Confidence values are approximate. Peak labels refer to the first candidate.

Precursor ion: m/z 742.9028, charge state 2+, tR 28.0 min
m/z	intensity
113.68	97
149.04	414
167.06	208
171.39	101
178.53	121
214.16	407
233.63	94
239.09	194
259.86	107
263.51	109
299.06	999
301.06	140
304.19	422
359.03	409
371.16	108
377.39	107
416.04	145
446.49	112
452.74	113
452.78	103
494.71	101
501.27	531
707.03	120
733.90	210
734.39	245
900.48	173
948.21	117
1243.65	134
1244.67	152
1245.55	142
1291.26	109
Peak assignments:
m/z 501.27: y5
m/z 214.16: a2
m/z 734.39: precursor-NH3²⁺
m/z 733.90: precursor-H2O²⁺
m/z 900.48: y9
m/z 1243.65: y12
Rank 1: QITELGDKVPAADK (60%)
Precursor neutral mass: 1483.791 Da

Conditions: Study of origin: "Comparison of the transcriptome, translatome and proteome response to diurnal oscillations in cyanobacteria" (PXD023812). Species sampled: Synechocystis sp. PCC 6803 substr. GT-I. The sample: strain: PCC 6803 substrain GT-I; material: cells; medium: BG-11; setting: turbidostat photobioreactor, artificial day-night light regime, 7% CO2. The proteins had been digested by trypsin. Acquisition details: instrument Q Exactive HF, fragmentation HCD.